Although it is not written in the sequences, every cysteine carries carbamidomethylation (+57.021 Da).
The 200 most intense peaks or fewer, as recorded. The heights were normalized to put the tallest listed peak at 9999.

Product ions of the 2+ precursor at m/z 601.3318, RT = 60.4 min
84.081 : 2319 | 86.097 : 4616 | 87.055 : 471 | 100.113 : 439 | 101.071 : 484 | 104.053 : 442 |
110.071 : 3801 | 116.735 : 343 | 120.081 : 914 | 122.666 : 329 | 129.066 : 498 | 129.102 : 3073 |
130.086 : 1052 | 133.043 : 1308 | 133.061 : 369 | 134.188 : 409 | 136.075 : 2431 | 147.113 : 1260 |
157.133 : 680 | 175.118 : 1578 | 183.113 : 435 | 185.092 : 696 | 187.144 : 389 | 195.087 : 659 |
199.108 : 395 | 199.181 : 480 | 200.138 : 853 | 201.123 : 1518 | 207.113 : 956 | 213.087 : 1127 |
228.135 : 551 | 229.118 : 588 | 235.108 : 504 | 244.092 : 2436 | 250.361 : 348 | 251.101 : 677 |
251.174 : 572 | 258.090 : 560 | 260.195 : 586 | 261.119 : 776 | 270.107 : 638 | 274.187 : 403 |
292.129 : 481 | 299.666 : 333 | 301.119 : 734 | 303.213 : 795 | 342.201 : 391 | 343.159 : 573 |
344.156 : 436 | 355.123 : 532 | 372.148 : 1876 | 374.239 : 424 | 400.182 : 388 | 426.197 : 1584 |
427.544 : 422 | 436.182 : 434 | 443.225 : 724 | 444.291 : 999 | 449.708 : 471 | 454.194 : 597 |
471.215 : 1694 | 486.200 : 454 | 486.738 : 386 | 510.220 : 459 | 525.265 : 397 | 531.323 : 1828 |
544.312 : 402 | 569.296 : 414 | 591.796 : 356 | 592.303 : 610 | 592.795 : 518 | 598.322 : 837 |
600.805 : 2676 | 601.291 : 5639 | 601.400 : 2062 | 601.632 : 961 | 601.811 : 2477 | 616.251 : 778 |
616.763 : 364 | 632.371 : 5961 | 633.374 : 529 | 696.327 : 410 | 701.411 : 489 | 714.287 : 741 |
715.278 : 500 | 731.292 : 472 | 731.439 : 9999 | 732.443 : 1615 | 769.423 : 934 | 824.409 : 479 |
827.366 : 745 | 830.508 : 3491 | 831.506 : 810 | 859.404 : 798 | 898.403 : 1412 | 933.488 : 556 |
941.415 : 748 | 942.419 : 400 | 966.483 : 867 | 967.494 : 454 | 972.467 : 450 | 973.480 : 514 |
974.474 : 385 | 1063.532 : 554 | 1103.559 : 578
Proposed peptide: AGDQVVTSGLVR
Match probability: 99%
Other candidates: none in contention
Mods: none
Molecular formula: C50H88N16O18
Calculated monoisotopic mass: 1200.6463 Da
Error: +2.3 ppm
Residues whose order the peaks leave open: A1-G2, G9-L10
Matched peaks: 175.118 (y1+); 274.187 (y2+); 444.291 (y4+); 531.323 (y5+); 632.371 (y6+); 731.439 (y7+); 830.508 (y8+); 129.066 (b2+); 244.092 (b3+); 372.148 (b4+); 471.215 (b5+); 355.123 (b4-NH3+); 454.194 (b5-NH3+); 101.071 (a2+); 344.156 (a4+); 443.225 (a5+); 343.159 (int DQV); 400.182 (int GDQV); 86.097 (L/I immonium); 633.374 (y6+ isotope); 732.443 (y7+ isotope); 831.506 (y8+ isotope)
Another precursor seems to contribute: HGGEDAFINIK (2+), giving 147.113 (y1+); 195.087 (b2+); 260.195 (y2+); 374.239 (y3+); 714.287 (b7+); 827.366 (b8+); 1063.532 (y10+)

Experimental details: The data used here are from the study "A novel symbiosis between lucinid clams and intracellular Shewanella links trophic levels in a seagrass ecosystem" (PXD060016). Sample conditions: organism: Loripes orbiculatus with symbionts (Candidatus Thiodiazotropha taylori, Shewanella sp.); material: gill tissue; setting: intertidal seagrass sediment. Proteins were subjected to digestion with trypsin. Instrument and fragmentation method: Q Exactive HF, HCD.